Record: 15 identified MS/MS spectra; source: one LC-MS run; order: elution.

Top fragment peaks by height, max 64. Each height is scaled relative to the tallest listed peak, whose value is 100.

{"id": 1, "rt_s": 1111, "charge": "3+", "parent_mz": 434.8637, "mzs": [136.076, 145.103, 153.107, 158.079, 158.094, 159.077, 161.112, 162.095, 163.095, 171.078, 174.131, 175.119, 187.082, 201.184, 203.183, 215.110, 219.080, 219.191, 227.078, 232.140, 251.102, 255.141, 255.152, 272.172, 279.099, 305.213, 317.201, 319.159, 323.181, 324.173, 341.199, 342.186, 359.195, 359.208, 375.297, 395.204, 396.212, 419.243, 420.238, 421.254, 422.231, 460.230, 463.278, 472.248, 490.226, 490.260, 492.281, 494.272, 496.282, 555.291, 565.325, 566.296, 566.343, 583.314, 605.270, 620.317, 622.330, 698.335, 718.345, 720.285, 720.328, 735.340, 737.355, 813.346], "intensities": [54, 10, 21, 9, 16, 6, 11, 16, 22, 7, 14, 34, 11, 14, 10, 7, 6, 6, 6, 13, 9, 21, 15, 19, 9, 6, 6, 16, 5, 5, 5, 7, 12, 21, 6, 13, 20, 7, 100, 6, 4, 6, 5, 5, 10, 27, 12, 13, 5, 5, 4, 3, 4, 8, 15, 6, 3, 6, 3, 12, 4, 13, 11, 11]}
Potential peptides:
1. (+304.21)-DYDDMSPR, probability 99%
Molecular formula: C47[13C]7H83N14[15N]O20S | Backbone bonds with an ion: 7 of 7 | Stretches of unproven order: none
Annotated peaks: 420.238 b1, 136.076 immonium Y, 175.119 y1, 359.208 y3, 255.141 y2-NH3, 272.172 y2, 158.094 y1-NH3, 605.270 y5, 720.285 y6, 813.346 b4, 251.102 internal YD-CO, 279.099 internal YD, 583.314 b2, 698.335 b3, 219.080 internal MS, 305.213 whole tag, 341.199 y3-H2O

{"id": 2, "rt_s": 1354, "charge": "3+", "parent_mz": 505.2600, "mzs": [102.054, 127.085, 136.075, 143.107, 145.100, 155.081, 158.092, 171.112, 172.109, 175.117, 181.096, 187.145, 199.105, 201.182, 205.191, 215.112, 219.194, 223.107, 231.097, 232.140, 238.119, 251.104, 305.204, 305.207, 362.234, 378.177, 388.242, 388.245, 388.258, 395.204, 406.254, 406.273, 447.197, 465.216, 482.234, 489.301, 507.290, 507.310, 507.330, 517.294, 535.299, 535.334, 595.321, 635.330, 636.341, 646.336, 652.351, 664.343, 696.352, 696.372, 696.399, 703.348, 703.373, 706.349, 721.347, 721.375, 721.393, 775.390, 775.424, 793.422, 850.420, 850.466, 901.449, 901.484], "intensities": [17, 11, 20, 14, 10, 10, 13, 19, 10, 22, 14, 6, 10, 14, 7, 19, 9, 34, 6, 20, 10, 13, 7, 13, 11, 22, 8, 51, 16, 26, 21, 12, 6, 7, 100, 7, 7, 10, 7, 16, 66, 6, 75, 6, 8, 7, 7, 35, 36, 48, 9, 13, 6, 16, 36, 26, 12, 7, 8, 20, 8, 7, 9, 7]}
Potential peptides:
1. (+304.21)-TEEGPTLSYGR, probability 99%
Molecular formula: C58[13C]7H104N17[15N]O23 | Backbone bonds with an ion: 10 of 10 | Stretches of unproven order: none
Annotated peaks: 482.234 y4, 595.321 y5, 535.299 b2, 696.372 y6, 664.343 b3, 223.107 internal SY-CO, 721.375 b4, 395.204 y3, 175.117 y1, 378.177 y3-NH3, 406.254 b1, 793.422 y7, 232.140 y2, 136.075 immonium Y, 215.112 y2-NH3, 171.112 internal PT-CO, 102.054 immonium E, 517.294 b2-H2O, 181.096 internal PT-H2O, 703.348 b4-H2O, 158.092 y1-NH3, 251.104 internal SY, 127.085 internal GP-CO, 155.081 internal GP, 199.105 internal PT, 507.310 a2, 901.449 b6-H2O, 775.424 y7-H2O, 636.341 a3, 465.216 y4-NH3, 646.336 b3-H2O

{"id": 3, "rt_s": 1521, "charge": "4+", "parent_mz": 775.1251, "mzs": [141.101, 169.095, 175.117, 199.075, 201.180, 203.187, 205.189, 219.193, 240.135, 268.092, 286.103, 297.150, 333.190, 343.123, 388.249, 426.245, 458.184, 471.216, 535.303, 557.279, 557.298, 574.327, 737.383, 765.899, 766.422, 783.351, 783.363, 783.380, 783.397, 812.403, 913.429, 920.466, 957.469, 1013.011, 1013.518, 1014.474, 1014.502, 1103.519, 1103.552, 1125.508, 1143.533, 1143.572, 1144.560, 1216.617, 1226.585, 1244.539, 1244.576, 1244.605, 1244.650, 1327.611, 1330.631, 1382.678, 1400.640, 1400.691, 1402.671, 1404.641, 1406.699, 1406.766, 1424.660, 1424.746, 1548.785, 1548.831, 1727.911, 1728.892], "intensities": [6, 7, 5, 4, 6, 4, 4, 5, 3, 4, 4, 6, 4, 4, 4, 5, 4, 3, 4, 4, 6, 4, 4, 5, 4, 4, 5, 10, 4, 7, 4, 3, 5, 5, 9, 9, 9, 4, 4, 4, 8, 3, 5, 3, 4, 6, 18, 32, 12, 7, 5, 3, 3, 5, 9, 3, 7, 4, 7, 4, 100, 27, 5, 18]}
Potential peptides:
1. (+42.01)-SSSGPAAEGEGTPAQPASEK(+304.21)EPEMPGPR, probability 90%
Molecular formula: C122[13C]7H205N36[15N]O49S | Backbone bonds with an ion: 8 of 27 | Stretches of unproven order: S1-P5, A6-T12, P13-Q15, P16-S18, E19-E21, P22-E23, P25-P27
Annotated peaks: 1728.892 y13, 783.380 y7, 1013.518 y16 2+ isotope, 1327.611 b24-H2O 2+, 426.245 y4, 175.117 y1, 1013.011 y16 2+, 286.103 b3-H2O, 343.123 b4-H2O, 737.383 y10 2+, 199.075 b2-H2O, 557.279 y5, 458.184 b5, 920.466 y14-NH3 2+, 1404.641 b26-H2O 2+

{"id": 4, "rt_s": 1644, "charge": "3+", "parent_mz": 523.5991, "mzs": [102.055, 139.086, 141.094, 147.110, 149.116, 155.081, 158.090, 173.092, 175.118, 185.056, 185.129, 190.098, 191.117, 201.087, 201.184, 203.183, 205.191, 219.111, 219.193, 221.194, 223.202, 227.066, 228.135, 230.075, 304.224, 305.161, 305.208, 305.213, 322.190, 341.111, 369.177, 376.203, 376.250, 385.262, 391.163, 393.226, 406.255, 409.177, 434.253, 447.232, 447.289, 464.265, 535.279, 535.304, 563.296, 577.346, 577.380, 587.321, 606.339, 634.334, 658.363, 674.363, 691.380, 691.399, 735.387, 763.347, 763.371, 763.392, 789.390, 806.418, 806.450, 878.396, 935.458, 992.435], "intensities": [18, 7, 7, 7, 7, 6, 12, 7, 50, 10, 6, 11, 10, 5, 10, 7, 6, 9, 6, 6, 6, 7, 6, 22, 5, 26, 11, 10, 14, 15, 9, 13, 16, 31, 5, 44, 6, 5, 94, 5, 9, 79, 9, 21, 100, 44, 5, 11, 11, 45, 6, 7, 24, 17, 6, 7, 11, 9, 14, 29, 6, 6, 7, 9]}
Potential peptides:
1. (+304.21)-AATESFASDPIR, probability 90%
Molecular formula: C61[13C]7H109N18[15N]O23 | Backbone bonds with an ion: 6 of 11 | Stretches of unproven order: T3-F6, S8-D9, P10-I11
Annotated peaks: 175.118 y1, 385.262 y3, 102.055 immonium E, 376.250 b1, 158.090 y1-NH3, 587.321 y5, 305.213 whole tag, 447.289 b2, 658.363 y6

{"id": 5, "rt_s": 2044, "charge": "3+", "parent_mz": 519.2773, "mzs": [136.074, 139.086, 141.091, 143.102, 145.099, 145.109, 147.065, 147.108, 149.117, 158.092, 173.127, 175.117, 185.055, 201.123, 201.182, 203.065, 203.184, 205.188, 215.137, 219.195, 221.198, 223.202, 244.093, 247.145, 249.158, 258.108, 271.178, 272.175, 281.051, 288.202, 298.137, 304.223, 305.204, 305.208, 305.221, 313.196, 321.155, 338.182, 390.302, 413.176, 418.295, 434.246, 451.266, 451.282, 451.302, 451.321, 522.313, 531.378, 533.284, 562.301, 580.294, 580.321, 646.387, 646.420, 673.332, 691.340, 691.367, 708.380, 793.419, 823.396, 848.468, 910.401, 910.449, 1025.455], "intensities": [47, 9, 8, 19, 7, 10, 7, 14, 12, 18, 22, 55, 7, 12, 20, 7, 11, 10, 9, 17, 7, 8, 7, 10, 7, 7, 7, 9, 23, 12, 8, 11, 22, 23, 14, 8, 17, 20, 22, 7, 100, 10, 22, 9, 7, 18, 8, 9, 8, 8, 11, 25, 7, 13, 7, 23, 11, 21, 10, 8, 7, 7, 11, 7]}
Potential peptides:
1. (+304.21)-LLDSDQELYR, probability 99%
Molecular formula: C61[13C]7H110N17[15N]O23 | Backbone bonds with an ion: 7 of 9 | Stretches of unproven order: D3-S4, Q6-E7
Annotated peaks: 418.295 b1, 175.117 y1, 136.074 immonium Y, 691.340 y5-NH3, 451.266 y3, 390.302 a1, 708.380 y5, 338.182 y2, 158.092 y1-NH3, 321.155 y2-NH3, 434.246 y3-NH3, 531.378 b2, 823.396 y6, 562.301 y4-H2O, 848.468 b5, 185.055 internal DS-H2O, 258.108 internal QE, 203.065 internal DS, 244.093 internal DQ, 1025.455 y8

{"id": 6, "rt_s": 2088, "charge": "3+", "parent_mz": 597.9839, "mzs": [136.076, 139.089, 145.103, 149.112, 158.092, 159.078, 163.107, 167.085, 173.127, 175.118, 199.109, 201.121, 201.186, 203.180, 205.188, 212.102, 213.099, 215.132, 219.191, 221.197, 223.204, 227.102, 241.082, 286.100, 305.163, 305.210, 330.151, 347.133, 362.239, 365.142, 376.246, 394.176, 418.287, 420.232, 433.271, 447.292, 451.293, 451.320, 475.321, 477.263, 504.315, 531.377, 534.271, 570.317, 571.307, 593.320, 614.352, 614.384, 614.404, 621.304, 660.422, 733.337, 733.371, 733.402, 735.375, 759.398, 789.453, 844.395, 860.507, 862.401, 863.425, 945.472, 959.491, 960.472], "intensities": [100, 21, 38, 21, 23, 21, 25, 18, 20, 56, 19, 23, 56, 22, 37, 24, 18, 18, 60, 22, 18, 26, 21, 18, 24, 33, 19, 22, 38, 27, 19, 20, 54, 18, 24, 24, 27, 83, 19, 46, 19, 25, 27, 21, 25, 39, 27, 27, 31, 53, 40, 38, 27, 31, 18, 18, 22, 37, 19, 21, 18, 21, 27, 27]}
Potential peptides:
1. (+304.21)-LLEEAAQEQEATR, probability 90%
Molecular formula: C68[13C]7H126N21[15N]O28 | Backbone bonds with an ion: 7 of 12 | Stretches of unproven order: A6-Q7, E8-T12
Annotated peaks: 175.118 y1, 418.287 b1, 660.422 b3, 733.337 y6, 844.395 y7-NH3, 305.210 whole tag, 531.377 b2, 158.092 y1-NH3, 789.453 b4, 860.507 b5

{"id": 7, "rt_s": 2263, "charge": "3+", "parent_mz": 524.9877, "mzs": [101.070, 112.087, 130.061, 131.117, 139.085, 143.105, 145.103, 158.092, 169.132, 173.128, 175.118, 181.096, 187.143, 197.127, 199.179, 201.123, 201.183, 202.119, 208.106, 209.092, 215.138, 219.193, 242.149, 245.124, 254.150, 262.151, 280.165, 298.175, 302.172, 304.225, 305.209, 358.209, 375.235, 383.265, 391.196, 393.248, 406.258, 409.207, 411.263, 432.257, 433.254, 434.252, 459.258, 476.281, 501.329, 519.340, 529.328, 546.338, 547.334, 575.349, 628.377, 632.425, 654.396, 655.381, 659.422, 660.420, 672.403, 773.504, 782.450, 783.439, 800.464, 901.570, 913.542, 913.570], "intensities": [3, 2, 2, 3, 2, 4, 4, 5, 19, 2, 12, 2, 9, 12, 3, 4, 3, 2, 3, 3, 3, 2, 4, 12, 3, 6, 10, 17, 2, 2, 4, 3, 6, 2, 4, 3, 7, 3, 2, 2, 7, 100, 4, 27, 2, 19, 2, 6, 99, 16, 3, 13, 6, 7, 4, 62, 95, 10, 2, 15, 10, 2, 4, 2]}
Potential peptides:
1. (+304.21)-ELLLQPVTISR, probability 99%
Molecular formula: C64[13C]7H125N18[15N]O20 | Backbone bonds with an ion: 10 of 10 | Stretches of unproven order: none
Annotated peaks: 434.252 b1, 547.334 b2, 672.403 y6, 660.420 b3, 476.281 y4, 519.340 a2, 169.132 internal PV-CO, 298.175 internal PVT, 575.349 y5, 783.439 y7-NH3, 632.425 a3, 245.124 y2-NH3, 197.127 internal PV, 175.118 y1, 800.464 y7, 280.165 internal PVT-H2O, 773.504 b4, 187.143 internal TI-CO, 406.258 a1, 655.381 y6-NH3, 262.151 y2, 375.235 y3, 654.396 y6-H2O, 158.092 y1-NH3, 201.123 internal VT, 913.542 y8, 242.149 internal LQ, 305.209 whole tag, 459.258 y4-NH3, 215.138 internal TI, 358.209 y3-NH3, 101.070 immonium Q, 529.328 b2-H2O, 782.450 y7-H2O, 302.172 internal TIS, 173.128 internal VT-CO, 901.570 b5, 112.087 immonium R-NH3

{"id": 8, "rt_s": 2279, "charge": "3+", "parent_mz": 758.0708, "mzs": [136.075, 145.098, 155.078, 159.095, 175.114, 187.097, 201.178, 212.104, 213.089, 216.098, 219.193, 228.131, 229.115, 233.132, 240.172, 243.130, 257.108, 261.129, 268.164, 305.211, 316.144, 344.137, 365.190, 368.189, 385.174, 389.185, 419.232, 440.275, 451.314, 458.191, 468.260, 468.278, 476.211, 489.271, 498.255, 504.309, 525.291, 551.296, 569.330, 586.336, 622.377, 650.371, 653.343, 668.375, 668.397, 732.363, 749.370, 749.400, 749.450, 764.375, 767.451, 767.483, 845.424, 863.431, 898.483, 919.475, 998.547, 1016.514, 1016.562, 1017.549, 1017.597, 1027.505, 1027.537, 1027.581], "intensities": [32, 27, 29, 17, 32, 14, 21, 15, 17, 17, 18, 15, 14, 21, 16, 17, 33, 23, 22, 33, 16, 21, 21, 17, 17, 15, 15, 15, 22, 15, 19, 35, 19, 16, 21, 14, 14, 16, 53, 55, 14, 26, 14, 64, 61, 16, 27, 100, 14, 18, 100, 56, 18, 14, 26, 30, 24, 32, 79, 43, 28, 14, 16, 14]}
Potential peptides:
1. (+304.21)-YTVVMETQPGLPYSQVR, probability 99%
Molecular formula: C95[13C]7H162N25[15N]O30S | Backbone bonds with an ion: 9 of 16 | Stretches of unproven order: T7-Q8, P9-L11, P12-Y13, S14-R17
Annotated peaks: 767.451 b4, 749.400 y6, 1016.562 y9, 668.397 b3, 569.330 b2, 468.278 b1, 305.211 whole tag, 136.075 immonium Y, 650.371 b3-H2O, 898.483 b5, 998.547 y9-H2O, 268.164 internal PGL, 1027.537 b6, 489.271 y4, 732.363 y6-NH3, 440.275 a1, 749.450 b4-H2O

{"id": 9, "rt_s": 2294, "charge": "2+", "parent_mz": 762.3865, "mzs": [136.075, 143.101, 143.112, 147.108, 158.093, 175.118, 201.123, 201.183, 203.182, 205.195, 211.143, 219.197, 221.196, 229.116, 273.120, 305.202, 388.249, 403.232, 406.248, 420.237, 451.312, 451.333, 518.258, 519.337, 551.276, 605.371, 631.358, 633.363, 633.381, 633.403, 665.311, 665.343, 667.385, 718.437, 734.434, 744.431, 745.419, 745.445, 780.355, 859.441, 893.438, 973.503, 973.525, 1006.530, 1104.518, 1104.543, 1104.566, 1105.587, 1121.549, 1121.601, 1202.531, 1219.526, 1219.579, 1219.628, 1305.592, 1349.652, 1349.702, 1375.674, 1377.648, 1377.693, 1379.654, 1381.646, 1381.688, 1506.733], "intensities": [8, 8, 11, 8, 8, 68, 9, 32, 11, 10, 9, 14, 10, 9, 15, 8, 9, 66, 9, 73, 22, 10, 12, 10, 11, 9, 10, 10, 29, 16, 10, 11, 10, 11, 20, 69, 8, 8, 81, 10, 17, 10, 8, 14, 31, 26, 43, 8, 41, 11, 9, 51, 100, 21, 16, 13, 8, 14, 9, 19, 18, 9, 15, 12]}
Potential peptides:
1. (+304.21)-DMNDILDLDR, probability 99%
Molecular formula: C56[13C]7H106N17[15N]O23S | Backbone bonds with an ion: 8 of 9 | Stretches of unproven order: L8-D9
Annotated peaks: 780.355 b4, 420.237 b1, 744.431 y6, 175.118 y1, 403.232 y3, 1121.549 b7, 1104.518 b7-NH3, 1104.543 y9, 893.438 b5, 273.120 y2-NH3, 1006.530 b6, 1349.652 b9, 518.258 y4, 551.276 b2, 665.311 b3, 973.503 y8, 859.441 y7, 158.093 y1-NH3

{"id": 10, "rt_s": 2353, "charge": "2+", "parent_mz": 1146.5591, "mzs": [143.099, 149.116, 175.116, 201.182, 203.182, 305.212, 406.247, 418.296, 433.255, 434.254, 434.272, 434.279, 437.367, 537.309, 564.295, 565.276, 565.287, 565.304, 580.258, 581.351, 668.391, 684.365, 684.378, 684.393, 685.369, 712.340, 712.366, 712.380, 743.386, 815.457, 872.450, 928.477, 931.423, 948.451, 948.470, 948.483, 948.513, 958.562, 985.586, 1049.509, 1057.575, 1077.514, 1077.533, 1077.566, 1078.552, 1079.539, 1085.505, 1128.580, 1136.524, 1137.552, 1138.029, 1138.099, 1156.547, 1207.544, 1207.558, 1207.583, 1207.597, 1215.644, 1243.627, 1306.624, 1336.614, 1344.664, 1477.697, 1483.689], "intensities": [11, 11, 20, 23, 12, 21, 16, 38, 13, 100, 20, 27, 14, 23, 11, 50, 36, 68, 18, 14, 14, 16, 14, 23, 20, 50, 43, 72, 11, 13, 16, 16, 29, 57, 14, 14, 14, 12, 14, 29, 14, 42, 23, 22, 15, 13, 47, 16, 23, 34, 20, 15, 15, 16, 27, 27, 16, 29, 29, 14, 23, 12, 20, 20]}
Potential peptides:
1. (+304.21)-EMFPFEASTPTGISASC(+57.02)R, probability 99%
Molecular formula: C92[13C]7H154N25[15N]O32S2 | Backbone bonds with an ion: 11 of 17 | Stretches of unproven order: P10-I13, S14-C17
Annotated peaks: 434.254 b1, 565.304 b2, 948.451 y9, 712.366 b3, 1137.552 precursor-H2O 2+, 931.423 y9-NH3, 1049.509 y10, 1207.583 y12, 537.309 a2, 1136.524 y11, 1336.614 y13, 305.212 whole tag, 175.116 y1, 1138.029 precursor-NH3 2+, 1483.689 y14, 580.258 y5, 1128.580 a7, 684.365 a3, 1156.547 b7, 1344.664 b9

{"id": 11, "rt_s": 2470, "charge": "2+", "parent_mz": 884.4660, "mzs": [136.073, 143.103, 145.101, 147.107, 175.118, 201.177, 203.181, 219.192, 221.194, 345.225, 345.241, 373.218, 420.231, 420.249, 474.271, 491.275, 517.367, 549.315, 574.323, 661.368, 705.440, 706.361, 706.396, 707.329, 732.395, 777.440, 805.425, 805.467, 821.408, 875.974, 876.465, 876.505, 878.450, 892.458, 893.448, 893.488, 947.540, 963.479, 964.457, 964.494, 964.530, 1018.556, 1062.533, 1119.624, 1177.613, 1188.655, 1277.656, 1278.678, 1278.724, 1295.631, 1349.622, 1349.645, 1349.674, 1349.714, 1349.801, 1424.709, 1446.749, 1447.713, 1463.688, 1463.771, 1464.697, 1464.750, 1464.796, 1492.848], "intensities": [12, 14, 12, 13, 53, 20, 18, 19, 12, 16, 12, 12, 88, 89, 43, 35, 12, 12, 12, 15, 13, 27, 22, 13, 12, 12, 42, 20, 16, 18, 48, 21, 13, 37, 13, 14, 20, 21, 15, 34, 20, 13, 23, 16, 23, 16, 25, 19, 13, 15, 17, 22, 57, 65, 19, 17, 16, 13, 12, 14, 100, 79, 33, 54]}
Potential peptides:
1. (+304.21)-DATNVAAAFEEAVR, probability 99%
Molecular formula: C69[13C]7H122N21[15N]O26 | Backbone bonds with an ion: 10 of 13 | Stretches of unproven order: T3-N4, F9-E10, A12-V13
Annotated peaks: 420.231 b1, 175.118 y1, 876.465 b6, 474.271 y4, 805.425 b5, 892.458 y8, 491.275 b2, 706.361 b4, 1277.656 y12, 1062.533 y10, 963.479 y9, 345.225 y3, 821.408 y7, 1018.556 b8, 574.323 b3-H2O, 777.440 a5

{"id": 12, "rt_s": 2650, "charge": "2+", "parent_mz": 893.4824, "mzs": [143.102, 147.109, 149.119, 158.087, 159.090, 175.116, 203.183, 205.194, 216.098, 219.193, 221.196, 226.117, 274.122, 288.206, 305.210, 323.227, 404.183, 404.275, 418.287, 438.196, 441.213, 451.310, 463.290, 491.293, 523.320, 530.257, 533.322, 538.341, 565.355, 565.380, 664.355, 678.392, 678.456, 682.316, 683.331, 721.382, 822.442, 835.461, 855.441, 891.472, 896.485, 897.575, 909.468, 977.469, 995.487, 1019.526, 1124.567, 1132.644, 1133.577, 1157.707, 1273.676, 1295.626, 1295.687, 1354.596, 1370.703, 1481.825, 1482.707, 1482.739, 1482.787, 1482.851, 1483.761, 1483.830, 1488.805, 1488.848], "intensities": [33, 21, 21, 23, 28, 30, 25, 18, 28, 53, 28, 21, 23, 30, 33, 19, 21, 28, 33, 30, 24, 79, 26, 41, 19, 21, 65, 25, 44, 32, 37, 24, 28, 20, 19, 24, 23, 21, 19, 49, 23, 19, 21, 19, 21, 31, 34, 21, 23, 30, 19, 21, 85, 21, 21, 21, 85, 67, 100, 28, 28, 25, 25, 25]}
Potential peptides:
1. (+304.21)-WYLENVYPELR, probability 90%
Molecular formula: C78[13C]7H124N19[15N]O22 | Backbone bonds with an ion: 5 of 10 | Stretches of unproven order: Y2-L3, N5-E9
Annotated peaks: 1295.687 y10, 491.293 b1, 1019.526 y8, 175.116 y1, 288.206 y2, 159.090 immonium W, 463.290 a1, 896.485 b4

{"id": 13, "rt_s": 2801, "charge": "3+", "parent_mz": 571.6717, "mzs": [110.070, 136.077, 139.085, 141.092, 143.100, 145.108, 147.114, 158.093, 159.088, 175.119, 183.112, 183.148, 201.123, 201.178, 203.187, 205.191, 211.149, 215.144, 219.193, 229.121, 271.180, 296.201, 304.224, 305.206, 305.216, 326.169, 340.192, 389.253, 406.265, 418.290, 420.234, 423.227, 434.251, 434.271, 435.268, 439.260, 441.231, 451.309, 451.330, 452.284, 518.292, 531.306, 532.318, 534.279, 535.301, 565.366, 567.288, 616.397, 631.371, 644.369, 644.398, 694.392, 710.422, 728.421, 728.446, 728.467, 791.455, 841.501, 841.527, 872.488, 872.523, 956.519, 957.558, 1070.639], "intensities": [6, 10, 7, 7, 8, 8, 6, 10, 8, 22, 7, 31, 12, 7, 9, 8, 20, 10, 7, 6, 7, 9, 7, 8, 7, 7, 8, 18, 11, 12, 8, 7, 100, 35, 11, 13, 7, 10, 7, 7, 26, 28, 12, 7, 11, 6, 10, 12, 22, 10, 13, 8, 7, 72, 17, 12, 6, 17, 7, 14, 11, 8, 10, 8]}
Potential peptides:
1. (+304.21)-EPILDLPLETIR, probability 99%
Molecular formula: C71[13C]7H133N18[15N]O23 | Backbone bonds with an ion: 9 of 11 | Stretches of unproven order: L4-D5, T10-I11
Annotated peaks: 434.251 b1, 728.421 y6, 531.306 b2, 518.292 y4, 631.371 y5, 175.119 y1, 389.253 y3, 872.488 b5, 644.398 b3, 616.397 a3, 406.265 a1, 158.093 y1-NH3, 441.231 internal PLET, 271.180 y2-NH3, 326.169 internal DLP, 710.422 y6-H2O, 841.527 y7

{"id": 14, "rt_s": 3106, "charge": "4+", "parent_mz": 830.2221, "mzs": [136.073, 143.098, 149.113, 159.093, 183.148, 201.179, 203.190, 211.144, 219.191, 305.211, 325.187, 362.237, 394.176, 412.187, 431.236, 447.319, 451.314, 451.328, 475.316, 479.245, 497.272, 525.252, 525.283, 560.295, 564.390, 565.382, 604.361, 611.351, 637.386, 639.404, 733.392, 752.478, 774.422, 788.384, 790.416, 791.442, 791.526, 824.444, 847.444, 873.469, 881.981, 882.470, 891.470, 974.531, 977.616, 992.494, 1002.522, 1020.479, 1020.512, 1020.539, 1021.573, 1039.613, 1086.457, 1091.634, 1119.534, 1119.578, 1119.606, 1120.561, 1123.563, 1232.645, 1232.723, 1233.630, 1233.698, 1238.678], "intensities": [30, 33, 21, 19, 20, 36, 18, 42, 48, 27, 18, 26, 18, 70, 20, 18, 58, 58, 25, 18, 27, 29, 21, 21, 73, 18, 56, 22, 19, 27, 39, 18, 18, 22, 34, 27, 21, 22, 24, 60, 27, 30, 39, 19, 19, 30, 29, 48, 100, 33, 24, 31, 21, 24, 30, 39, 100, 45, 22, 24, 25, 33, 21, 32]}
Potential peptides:
1. (+304.21)-GIEEGTEVIPLIPGAGEIFNADNIIK(+304.21), probability 99%
Molecular formula: C136[13C]14H245N35[15N]2O46 | Backbone bonds with an ion: 13 of 25 | Stretches of unproven order: P10-I12, P13-F19, N20-D22, N23-I25
Annotated peaks: 1020.512 b7, 873.469 b6-H2O, 451.314 y1, 604.361 b3, 1119.578 b8, 733.392 b4, 891.470 b6, 790.416 b5, 305.211 whole tag, 881.981 y14 2+, 362.237 b1, 475.316 b2, 1091.634 y7, 1232.645 b9, 824.444 y13-H2O 2+, 611.351 y8-NH3 2+, 791.526 y4, 447.319 a2

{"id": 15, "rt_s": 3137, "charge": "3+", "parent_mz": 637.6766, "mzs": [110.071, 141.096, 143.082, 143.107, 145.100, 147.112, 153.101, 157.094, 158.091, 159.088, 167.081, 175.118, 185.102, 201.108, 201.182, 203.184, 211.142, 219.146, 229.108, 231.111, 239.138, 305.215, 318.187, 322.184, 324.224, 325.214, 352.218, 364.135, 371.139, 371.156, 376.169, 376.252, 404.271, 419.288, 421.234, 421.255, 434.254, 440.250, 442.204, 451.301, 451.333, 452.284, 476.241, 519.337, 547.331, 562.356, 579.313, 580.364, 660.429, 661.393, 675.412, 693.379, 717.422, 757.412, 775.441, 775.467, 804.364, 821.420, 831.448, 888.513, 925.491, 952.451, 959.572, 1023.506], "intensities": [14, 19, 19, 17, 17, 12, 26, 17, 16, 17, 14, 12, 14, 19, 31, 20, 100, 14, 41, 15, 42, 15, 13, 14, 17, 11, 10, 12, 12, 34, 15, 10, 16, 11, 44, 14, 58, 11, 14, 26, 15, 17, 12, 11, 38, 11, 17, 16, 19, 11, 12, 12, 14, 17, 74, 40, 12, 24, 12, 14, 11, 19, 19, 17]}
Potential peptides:
1. (+304.21)-ELLDLAMQNAWFR, probability 99%
Molecular formula: C80[13C]7H135N22[15N]O23S | Backbone bonds with an ion: 9 of 12 | Stretches of unproven order: L5-A6, Q8-N9, A10-W11
Annotated peaks: 775.441 b4, 434.254 b1, 547.331 b2, 821.420 y6, 660.429 b3, 952.451 y7, 959.572 b6, 579.313 y4, 158.091 y1-NH3, 305.215 whole tag, 322.184 y2, 175.118 y1, 804.364 y6-NH3, 519.337 a2

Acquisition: Sample from Felis catus. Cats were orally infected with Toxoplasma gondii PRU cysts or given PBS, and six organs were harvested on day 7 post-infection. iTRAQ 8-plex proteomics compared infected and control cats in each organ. Protein digestion was performed with trypsin. Spectra were acquired on TripleTOF 5600.